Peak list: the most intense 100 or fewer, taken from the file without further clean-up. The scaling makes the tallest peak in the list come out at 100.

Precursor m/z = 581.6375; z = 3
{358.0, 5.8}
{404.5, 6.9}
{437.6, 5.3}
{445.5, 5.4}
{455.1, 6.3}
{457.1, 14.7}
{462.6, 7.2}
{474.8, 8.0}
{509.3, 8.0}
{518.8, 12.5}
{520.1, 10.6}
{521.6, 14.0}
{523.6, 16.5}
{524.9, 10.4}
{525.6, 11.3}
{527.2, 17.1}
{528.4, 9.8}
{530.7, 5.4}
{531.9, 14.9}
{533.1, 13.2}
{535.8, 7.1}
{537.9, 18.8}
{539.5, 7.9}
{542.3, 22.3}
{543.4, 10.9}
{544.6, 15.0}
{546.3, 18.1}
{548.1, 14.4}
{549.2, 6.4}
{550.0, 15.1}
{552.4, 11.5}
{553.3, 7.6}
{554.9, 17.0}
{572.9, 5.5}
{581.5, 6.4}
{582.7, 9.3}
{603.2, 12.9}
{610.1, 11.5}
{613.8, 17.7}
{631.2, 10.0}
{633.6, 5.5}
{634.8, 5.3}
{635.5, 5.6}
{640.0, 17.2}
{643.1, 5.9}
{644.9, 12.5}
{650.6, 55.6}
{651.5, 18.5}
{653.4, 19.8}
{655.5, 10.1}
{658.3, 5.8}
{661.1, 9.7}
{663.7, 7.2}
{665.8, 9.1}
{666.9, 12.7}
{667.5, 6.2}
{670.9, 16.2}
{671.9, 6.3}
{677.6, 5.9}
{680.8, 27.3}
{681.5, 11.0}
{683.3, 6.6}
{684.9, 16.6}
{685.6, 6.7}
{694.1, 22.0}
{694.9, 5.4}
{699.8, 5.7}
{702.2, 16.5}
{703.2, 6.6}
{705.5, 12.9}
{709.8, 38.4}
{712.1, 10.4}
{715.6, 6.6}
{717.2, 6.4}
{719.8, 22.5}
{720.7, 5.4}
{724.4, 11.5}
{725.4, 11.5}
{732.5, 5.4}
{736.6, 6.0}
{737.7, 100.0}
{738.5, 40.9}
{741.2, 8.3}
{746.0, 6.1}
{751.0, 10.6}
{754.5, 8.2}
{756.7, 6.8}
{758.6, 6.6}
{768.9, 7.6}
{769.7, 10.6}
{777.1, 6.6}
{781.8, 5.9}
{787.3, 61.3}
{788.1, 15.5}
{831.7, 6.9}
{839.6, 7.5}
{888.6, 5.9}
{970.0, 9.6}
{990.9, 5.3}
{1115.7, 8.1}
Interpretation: GIVSSPTWAGHGGFTLR (likely)
Neutral mass: 1741.891 Da
Peaks accounted for:
650.6,y(12)++
694.1,y(13)++
737.7,y(14)++
787.3,y(7) or y(15)++

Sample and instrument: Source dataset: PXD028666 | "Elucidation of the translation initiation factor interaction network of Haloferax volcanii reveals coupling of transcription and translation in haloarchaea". Sample origin: Haloferax volcanii. The sample: material: cytoplasmic extract, nickel affinity eluate; extract: His6-tag co-affinity isolation, tryptic digest. Proteins were proteolysed with trypsin. Run on LTQ Orbitrap Velos, fragmented with CID. Fragments were measured at unit resolution, so match them within 0.5 m/z.